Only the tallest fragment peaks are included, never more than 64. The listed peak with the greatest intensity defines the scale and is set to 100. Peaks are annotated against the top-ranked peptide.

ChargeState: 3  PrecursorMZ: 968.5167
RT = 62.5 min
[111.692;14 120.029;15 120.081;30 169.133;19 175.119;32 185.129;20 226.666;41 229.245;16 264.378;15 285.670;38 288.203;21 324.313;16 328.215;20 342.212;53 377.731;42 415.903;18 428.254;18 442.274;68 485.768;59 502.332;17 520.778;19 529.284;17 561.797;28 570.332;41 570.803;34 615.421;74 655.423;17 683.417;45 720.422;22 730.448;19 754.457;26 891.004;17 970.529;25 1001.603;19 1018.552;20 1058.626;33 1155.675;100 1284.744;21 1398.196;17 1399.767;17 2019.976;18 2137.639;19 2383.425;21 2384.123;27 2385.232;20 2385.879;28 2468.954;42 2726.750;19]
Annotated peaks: y1 +R 175.119; y2 +I 288.203; y4 +TL 502.332; y5 +L 615.421; y6 +D 730.448; y9 +GTL 1001.603; y10 +G 1058.626; y11 +P 1155.675; b1 +[+304.2071]-H 442.274; b2 +Q 570.332; b2 2+ 285.670; b3 +L 683.417; b3 2+ 342.212; b4 +A 754.457; b4 2+ 377.731; b5 2+ +T 428.254; b6 +D 970.529; b6 2+ 485.768; b7 2+ +S 529.284; b8-H2O 2+ 570.803; a3 655.423; internal LA 185.129; imm(F) 120.081
Top hit: [+304.2071]-HQLATDSTFSLDQPGGTLDLTLIR
Certainty: 99%
Chemical formula: C121[13C]7H208N32[15N]2O42
Theoretical neutral mass: 2902.5361 Da
Error: -2.7 ppm
Intensity explained: 61%
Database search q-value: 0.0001
Protein: Transcription intermediary factor 1-beta (TRIM28, Q13263)
Taxon: Homo sapiens
Precursor neutral mass: 2902.528 Da
Cleavage: one end was not made by the enzyme
Residues whose order the peaks leave open: T8-Q13, G16-L18, T21-L22

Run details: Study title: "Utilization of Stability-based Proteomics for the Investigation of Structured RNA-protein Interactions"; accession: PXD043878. The material is from Homo sapiens. Recorded for this sample: strain: LNCaP; material: nuclear lysate. Proteins were proteolysed with trypsin. Tandem mass spectra were obtained on Orbitrap Exploris 480 by means of HCD fragmentation.